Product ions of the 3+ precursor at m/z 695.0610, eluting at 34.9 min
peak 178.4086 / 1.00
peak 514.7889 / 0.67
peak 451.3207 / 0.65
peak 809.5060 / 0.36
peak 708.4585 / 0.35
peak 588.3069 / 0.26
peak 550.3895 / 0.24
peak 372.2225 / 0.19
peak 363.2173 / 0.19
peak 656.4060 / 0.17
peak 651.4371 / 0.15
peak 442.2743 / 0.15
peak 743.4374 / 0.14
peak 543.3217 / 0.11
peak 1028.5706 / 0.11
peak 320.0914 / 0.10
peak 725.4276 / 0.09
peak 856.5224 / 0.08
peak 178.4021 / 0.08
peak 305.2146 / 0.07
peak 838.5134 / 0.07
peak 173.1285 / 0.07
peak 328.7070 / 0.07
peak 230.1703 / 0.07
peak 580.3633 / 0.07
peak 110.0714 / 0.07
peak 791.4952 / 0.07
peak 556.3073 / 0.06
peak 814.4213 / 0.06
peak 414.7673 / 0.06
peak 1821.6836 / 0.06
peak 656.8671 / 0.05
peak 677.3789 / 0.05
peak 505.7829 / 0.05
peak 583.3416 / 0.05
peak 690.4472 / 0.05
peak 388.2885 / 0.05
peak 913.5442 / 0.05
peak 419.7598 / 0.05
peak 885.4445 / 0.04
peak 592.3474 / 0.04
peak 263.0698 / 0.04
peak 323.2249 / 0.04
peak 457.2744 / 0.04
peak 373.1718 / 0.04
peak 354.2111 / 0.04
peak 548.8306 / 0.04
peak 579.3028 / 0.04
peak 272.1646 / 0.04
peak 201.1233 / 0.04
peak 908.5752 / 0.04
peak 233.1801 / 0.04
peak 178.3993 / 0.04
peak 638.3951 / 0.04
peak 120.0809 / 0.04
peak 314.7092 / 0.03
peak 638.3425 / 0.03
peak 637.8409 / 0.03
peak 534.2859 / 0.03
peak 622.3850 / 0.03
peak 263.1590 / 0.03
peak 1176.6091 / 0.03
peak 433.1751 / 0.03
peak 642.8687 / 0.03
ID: [+304.2071]-HTLSIGDM[+15.9949]VTGTVK[+304.2071]
ID confidence: 0.99
Modified residues: a TMTpro tag on the N-terminus, oxidation on M8 and a TMTpro tag on K14
Theoretical neutral mass: 2082.1640 Da
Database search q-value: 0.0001
Precursor neutral mass: 2082.161 Da
Peak labels: b7++ = 514.7889, y1+ = 451.3207, y5+ = 809.5060, y4+ = 708.4585, b8++ = 588.3069, y2+ = 550.3895, b4++ = 372.2225, b4-H2O++ = 363.2173, b3+ = 656.4060, y3+ = 651.4371, b1+ = 442.2743, b4+ = 743.4374, b2+ = 543.3217, b7+ = 1028.5706, GDM[+15.9949] internal = 320.0914, b4-H2O+ = 725.4276, b5+ = 856.5224, cleaved tag = 305.2146, b5-H2O+ = 838.5134, LS-CO internal = 173.1285, b3++ = 328.7070, immonium H = 110.0714, y5-H2O+ = 791.4952, b7-H2O++ = 505.7829, y4-H2O+ = 690.4472, b6+ = 913.5442, b5-H2O++ = 419.7598, DM[+15.9949] internal = 263.0698, b6++ = 457.2744, SIGD internal = 373.1718, b8-H2O++ = 579.3028, b2++ = 272.1646, LS internal = 201.1233, y6+ = 908.5752, b3-H2O+ = 638.3951, b9++ 13C = 638.3425, b9++ = 637.8409, b2-H2O++ = 263.1590, IGDM[+15.9949] internal = 433.1751

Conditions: Taxon: Homo sapiens. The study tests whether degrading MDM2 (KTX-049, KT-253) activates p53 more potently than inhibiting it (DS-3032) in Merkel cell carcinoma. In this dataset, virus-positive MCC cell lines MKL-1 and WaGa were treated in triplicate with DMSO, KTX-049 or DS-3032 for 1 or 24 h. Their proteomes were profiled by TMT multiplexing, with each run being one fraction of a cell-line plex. Proteins were subjected to digestion with trypsin. The spectra come from Orbitrap Fusion Lumos, and fragmentation was by HCD.